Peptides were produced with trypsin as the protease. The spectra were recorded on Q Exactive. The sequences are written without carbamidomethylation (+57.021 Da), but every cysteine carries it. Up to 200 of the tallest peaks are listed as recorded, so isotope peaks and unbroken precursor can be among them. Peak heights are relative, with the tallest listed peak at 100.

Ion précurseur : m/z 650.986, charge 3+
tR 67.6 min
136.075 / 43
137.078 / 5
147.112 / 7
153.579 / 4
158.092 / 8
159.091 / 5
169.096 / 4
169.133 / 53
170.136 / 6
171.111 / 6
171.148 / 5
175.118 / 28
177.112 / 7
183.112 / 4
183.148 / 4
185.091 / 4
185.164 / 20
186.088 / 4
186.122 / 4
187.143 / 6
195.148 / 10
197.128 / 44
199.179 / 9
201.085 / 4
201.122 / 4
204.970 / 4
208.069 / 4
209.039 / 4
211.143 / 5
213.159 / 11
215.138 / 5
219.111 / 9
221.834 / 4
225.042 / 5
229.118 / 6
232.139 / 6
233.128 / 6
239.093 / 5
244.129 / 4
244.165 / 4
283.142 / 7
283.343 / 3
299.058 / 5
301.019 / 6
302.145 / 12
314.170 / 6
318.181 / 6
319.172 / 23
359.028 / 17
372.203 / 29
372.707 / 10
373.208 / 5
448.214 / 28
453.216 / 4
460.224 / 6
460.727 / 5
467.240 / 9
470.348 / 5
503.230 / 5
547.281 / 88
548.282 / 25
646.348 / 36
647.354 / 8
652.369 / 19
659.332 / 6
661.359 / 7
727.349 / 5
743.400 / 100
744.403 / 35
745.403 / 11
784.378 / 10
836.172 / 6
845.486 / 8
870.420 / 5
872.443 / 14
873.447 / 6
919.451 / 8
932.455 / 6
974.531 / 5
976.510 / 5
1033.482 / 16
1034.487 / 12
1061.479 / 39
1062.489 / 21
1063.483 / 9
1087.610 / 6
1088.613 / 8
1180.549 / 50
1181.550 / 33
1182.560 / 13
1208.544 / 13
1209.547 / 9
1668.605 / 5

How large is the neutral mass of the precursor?
Multiplying (m/z − 1.00728) by 3 gives a neutral mass of 1949.936 Da.

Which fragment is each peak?
y1 +R at 175.118; y2 +G at 232.139; y3 +S at 319.172; y4 +E at 448.214; y5 +V at 547.281; y6 +V at 646.348; y7 +P at 743.400; y7++ at 372.203; b3 +YFR at 467.240; b5 +PY at 727.349; b6 +G at 784.378; b9 +YGG at 1061.479; b10 +F at 1208.544; y1-NH3 at 158.092; y3-NH3 at 302.145; a2 at 283.142; a9 at 1033.482; a10 at 1180.549; PV-CO internal at 169.133; PV internal at 197.128; VE-CO internal at 201.122; VE internal at 229.118; immonium Y at 136.075; immonium Y isotope at 137.078; PV-CO internal isotope at 170.136; y7++ isotope at 372.707; y7++ 2nd isotope at 373.208; y5 isotope at 548.282; y6 isotope at 647.354; y7 isotope at 744.403; y7 2nd isotope at 745.403; a9 isotope at 1034.487; b9 isotope at 1062.489; b9 2nd isotope at 1063.483; a10 isotope at 1181.550; a10 2nd isotope at 1182.560; b10 isotope at 1209.547

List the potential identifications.
YFRPYGYGGFPVVESGR
Match confidence: 99%

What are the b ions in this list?
b3, b5, b6, b9 and b10.

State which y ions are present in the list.
y1, y2, y3, y4, y5, y6 and y7.